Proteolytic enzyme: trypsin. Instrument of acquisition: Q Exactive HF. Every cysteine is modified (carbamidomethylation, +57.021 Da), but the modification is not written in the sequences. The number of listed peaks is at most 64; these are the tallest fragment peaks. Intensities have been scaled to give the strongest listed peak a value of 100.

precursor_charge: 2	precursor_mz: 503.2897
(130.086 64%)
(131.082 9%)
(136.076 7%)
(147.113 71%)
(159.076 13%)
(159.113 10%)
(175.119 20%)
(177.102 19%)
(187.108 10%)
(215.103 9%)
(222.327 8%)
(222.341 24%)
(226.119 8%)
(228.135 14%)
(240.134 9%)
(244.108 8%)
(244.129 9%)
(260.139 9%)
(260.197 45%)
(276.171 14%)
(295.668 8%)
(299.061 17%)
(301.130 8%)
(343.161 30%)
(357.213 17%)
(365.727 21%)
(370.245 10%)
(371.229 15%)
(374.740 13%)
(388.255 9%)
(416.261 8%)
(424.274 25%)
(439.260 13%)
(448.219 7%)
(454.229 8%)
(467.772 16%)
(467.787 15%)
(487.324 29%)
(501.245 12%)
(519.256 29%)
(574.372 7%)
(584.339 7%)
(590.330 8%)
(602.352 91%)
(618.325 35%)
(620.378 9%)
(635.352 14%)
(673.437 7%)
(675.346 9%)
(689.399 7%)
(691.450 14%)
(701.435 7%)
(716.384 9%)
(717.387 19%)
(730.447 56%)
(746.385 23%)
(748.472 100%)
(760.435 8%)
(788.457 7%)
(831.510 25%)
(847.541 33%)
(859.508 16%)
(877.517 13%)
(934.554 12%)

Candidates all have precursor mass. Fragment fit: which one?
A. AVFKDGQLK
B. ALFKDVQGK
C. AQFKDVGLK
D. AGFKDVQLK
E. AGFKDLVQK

D, peptide AGFKDVQLK.

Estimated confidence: confident, 99%
Assignments: y1-NH3 130.086 | y1 147.113 | int DV-CO 187.108 | int DV 215.103 | int VQ 228.135 | int KD 244.129 | y2 260.197 | int FK 276.171 | int DVQ 343.161 | y6-NH3^2+ 357.213 | y6^2+ 365.727 | y3-H2O 370.245 | y3-NH3 371.229 | y3 388.255 | y7^2+ 439.260 | int GFKD 448.219 | y8^2+ 467.772 | y4 487.324 | b5-H2O 501.245 | b5 519.256 | y5-H2O 584.339 | a6 590.330 | y5 602.352 | b6 618.325 | y6 730.447 | b7 746.385 | y7-H2O 859.508 | y7 877.517